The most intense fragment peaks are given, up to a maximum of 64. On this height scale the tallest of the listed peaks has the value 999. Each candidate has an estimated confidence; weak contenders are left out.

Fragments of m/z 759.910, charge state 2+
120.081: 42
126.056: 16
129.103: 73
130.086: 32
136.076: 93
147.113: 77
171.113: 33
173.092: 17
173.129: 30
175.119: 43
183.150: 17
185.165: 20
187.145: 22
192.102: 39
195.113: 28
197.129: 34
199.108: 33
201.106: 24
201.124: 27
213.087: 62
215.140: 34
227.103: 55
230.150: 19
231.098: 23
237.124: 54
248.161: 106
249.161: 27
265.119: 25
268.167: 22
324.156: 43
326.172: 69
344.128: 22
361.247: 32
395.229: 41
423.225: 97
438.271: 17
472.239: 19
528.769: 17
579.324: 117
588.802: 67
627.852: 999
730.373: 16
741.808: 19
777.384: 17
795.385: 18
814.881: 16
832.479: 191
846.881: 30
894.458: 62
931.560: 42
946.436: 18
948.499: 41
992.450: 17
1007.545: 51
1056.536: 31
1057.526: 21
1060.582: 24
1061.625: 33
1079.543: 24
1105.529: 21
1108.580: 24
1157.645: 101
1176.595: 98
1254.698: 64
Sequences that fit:
* YTPPEVPSTSVITK, 0.99
Monoisotopic mass: 1517.7977 Da; Matched intensity: 68%; Bonds covered: 7 of 13
Assignments: 129.10 y1-H2O | 130.09 y1-NH3 | 136.08 imm(Y) | 147.11 y1 | 171.11 TP-CO internal | 187.15 IT-CO internal | 195.11 PP internal | 197.13 VP internal | 199.11 TP internal | 215.14 IT internal | 227.10 PE internal | 230.15 y2-H2O | 237.12 a2 | 248.16 y2 | 265.12 b2 | 324.16 PPE internal | 326.17 PEV internal | 361.25 y3 | 423.23 PPEV internal | 472.24 PSTSV internal | 579.32 y11^2 | 627.85 y12^2 | 832.48 y8 | 1060.58 y10 | 1157.65 y11 | 1254.70 y12

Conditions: This one is from Mus musculus. Peptides were generated by digestion with trypsin. Instrument: Q Exactive Plus; fragmentation: HCD.